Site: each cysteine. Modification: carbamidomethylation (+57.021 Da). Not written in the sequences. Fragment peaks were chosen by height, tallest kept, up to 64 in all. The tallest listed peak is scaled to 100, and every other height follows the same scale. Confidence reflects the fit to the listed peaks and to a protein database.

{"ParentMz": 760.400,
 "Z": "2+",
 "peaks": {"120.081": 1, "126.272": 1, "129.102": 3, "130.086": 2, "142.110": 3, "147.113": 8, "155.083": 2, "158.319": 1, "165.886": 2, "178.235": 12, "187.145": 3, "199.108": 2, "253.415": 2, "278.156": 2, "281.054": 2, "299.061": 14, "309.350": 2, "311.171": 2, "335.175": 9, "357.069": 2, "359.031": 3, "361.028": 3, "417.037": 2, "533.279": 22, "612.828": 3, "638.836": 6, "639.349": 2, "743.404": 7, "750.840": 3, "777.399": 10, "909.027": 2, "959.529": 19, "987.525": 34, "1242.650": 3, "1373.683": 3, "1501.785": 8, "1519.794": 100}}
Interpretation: KDRETLPFPTGMK [very strong, 99%]
Modified residues: none
Explained intensity: 76%
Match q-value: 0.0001
Protein's organism: Trichoplusia ni
Neutral mass: 1518.785 Da
Order not shown by the fragments: K1-D2, R3-L6, P7-F8, P9-T10
Peak annotations: y1 147.113, y2 278.156, y3 335.175, y5 533.279, y7 777.399, y11++ 638.836, b6 743.404, b8 987.525, b11 1242.650, b12 1373.683, y1-H2O 129.102, y1-NH3 130.086, b11-H2O++ 612.828, a8 959.529, parent 1519.794, Imm-F 120.081

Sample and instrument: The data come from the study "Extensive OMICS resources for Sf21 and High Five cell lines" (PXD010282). Species listed for the study: Spodoptera frugiperda and Trichoplusia ni. The digesting enzyme was trypsin. Processing: isotope clusters collapsed and converted to charge 1; other peaks left as measured.